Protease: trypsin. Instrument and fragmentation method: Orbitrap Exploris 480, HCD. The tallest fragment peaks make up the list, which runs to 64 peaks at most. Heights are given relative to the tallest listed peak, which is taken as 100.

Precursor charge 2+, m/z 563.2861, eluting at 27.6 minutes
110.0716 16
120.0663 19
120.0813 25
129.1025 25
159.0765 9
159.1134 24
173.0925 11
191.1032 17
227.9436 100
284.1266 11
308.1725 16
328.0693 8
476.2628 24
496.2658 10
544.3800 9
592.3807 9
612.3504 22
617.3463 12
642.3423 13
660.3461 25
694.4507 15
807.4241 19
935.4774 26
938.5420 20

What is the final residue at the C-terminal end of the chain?
The residue is threonine (T).

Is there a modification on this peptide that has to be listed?
No reportable modification.

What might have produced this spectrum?
1. IGHPAPSFQAT: 90%

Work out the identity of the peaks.
110.07 imm H
120.07 y1
120.08 imm F
173.09 y2-18
191.10 y2
308.17 b3
476.26 b5
642.34 b7-18
660.35 b7
807.42 b8
935.48 b9

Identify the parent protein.
Peroxiredoxin-1 (Prdx1, G5ARW1, Heterocephalus glaber), residues 8 to 18.